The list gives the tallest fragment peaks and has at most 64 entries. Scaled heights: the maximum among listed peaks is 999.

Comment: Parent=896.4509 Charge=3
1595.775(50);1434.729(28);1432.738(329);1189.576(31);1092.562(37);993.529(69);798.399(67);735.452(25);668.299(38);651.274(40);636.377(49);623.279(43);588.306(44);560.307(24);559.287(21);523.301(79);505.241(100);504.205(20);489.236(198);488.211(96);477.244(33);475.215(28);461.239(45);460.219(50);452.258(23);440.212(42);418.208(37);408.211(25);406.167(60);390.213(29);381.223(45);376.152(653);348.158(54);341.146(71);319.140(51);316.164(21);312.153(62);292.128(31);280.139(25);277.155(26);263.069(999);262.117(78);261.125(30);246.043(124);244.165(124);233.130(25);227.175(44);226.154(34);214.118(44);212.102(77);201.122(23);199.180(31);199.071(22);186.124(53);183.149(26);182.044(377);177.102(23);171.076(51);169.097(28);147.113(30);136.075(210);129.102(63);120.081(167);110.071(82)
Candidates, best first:
* DM[Oxidation]ILVSGFNVYPNEVEEVLAAHPK (firm, 99%)
Elemental formula: C121H187N29O38S; Mass error: -0.1 ppm; Backbone bonds with an ion: 14 of 23; Precursor neutral mass: 2686.331 Da; Order not fixed by the main ion series: D1-M2, S6-V10, P12-V15
Explained peaks:
1595.775(50) [y14];1434.729(28) [unknown];1432.738(329) [y13];1189.576(31) [unknown];1092.562(37) [unknown];993.529(69) [y9];798.399(67) [y14 2+];735.452(25) [y7];668.299(38) [unknown];651.274(40) [unknown];636.377(49) [y6];623.279(43) [unknown];588.306(44) [b5];560.307(24) [a5];559.287(21) [unknown];523.301(79) [y5];505.241(100) [unknown];504.205(20) [internal YPNE];489.236(198) [b4];488.211(96) [unknown];477.244(33) [unknown];475.215(28) [unknown];461.239(45) [a4];460.219(50) [unknown];452.258(23) [y4];440.212(42) [internal PNEV];418.208(37) [internal GFNV];408.211(25) [unknown];406.167(60) [internal SGFN];390.213(29) [unknown];381.223(45) [y3];376.152(653) [b3];348.158(54) [a3];341.146(71) [internal PNE];319.140(51) [internal GFN];316.164(21) [unknown];312.153(62) [b3-CH4SO];292.128(31) [internal SGF];280.139(25) [internal AAH];277.155(26) [unknown];263.069(999) [b2];262.117(78) [internal FN];261.125(30) [internal M[Oxidation]I];246.043(124) [unknown];244.165(124) [y2];233.130(25) [internal M[Oxidation]I-CO];227.175(44) [internal IL];226.154(34) [y2-H2O];214.118(44) [internal NV];212.102(77) [internal PN];201.122(23) [unknown];199.180(31) [internal IL-CO];199.071(22) [b2-CH4SO];186.124(53) [internal NV-CO];183.149(26) [unknown];182.044(377) [unknown];177.102(23) [unknown];171.076(51) [unknown];169.097(28) [unknown];147.113(30) [y1];136.075(210) [immonium Y];129.102(63) [y1-H2O];120.081(167) [immonium F];110.071(82) [immonium H]

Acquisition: Proteins were cut into peptides with trypsin. Analysis was carried out on Q Exactive. These are deconvoluted peaks, so an ion of higher charge, the precursor included, can appear at its 1+ m/z.